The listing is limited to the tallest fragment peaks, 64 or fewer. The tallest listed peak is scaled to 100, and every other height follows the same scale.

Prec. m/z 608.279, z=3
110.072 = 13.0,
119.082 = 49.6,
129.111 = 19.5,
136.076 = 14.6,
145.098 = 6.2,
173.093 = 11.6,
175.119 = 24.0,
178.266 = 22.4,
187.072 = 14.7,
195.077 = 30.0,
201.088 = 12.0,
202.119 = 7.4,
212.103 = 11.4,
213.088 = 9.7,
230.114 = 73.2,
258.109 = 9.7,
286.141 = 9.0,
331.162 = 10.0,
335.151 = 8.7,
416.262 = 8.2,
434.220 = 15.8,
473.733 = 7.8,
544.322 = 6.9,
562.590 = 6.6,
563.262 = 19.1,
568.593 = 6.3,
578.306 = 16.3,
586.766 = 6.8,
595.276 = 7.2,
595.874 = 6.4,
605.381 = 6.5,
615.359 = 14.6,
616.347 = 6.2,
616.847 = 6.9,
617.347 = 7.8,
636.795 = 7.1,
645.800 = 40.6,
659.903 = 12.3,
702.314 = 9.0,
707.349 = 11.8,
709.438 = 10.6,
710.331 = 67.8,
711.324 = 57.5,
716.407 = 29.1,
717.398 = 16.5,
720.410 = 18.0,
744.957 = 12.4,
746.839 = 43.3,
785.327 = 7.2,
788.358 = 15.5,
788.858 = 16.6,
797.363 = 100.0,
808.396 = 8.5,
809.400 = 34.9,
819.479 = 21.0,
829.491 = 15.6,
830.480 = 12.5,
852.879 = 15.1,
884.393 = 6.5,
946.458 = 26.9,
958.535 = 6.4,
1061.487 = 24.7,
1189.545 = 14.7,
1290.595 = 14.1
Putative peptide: TQTAMTQDHVFEVC[Carbamidomethyl]R
Confidence: 0.99
Next best: none in contention
Modifications: carbamidomethylation on C14
Matched intensity: 61%
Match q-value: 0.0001
Protein match: Probable oxidoreductase protein (RHE_PB00155, Q2K281)
Position in protein: 307-321
Matched peaks:
m/z 175.119: y1
m/z 335.151: y2
m/z 434.220: y3
m/z 563.262: y4
m/z 710.331: y5
m/z 809.400: y6
m/z 946.458: y7
m/z 473.733: y7^2
m/z 1061.487: y8
m/z 1189.545: y9
m/z 595.276: y9^2
m/z 1290.595: y10
m/z 645.800: y10^2
m/z 711.324: y11^2
m/z 746.839: y12^2
m/z 797.363: y13^2
m/z 230.114: b2
m/z 331.162: b3
m/z 586.766: y9-NH3^2
m/z 636.795: y10-H2O^2
m/z 702.314: y11-H2O^2
m/z 788.358: y13-H2O^2
m/z 852.879: y14-NH3^2
m/z 212.103: b2-H2O
m/z 213.088: b2-NH3
m/z 202.119: a2
m/z 145.098: internal TA-CO
m/z 173.093: internal TA
m/z 110.072: immonium H
m/z 788.858: y13-H2O^2 iso1

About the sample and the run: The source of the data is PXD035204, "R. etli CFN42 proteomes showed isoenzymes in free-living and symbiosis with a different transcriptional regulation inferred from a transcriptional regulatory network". The sample under study is from Rhizobium etli CFN 42. Cells lysed in urea/CHAPS, reduced, alkylated with IAA, ethanol-precipitated, lysines chemically acetylated, trypsin-digested, SDC removed; nano-LC-MS/MS on Orbitrap, MaxQuant label-free identification. Recorded for this sample: strain: CFN42; material: free-living cells; setting: free-living culture; time: 6 h growth; medium: minimal medium with ammonium chloride and succinate. Digest: trypsin. Recorded with HCD fragmentation (instrument: LTQ).